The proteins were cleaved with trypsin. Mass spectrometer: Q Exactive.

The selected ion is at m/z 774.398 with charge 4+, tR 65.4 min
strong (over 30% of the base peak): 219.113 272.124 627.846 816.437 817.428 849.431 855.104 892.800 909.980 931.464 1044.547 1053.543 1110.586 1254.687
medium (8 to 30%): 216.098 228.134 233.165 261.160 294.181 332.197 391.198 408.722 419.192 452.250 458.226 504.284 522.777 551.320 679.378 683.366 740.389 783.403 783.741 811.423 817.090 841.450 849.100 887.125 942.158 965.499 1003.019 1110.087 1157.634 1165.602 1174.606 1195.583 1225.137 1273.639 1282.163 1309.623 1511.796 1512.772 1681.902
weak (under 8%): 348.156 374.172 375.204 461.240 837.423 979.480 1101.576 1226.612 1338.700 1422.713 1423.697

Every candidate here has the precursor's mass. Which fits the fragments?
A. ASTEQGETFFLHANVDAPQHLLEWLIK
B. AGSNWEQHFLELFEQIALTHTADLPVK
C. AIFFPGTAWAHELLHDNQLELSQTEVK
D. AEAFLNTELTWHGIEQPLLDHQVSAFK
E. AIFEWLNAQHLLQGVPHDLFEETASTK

Option D.

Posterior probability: 99%
Assigned peaks: 294.181 y2; 452.250 y4; 551.320 y5; 679.378 y6; 816.437 y7; 408.722 y7 2+; 931.464 y8; 1044.547 y9; 522.777 y9 2+; 1157.634 y10; 1254.687 y11; 627.846 y11 2+; 1511.796 y13; 1681.902 y15; 841.450 y15 2+; 909.980 y16 2+; 1003.019 y17 2+; 1053.543 y18 2+; 1110.087 y19 2+; 740.389 y19 3+; 1174.606 y20 2+; 783.403 y20 3+; 1225.137 y21 2+; 817.090 y21 3+; 1282.163 y22 2+; 855.104 y22 3+; 1338.700 y23 2+; 892.800 y23 3+; 965.499 y25 3+; 272.124 b3; 419.192 b4; 683.366 y12-NH3 2+; 1101.576 y19-NH3 2+; 1165.602 y20-H2O 2+; 1273.639 y22-NH3 2+; 391.198 a4; 216.098 int. NT; 219.113 int. AF; 228.134 int. LN; 233.165 int. FL-CO; 261.160 int. FL; 332.197 int. AFL; 348.156 int. EAF; 375.204 int. FLN; 458.226 int. LNTE; 461.240 int. EAFL; 783.741 y20 3+ M+1; 817.428 y21 3+ M+1; 1110.586 y19 2+ M+1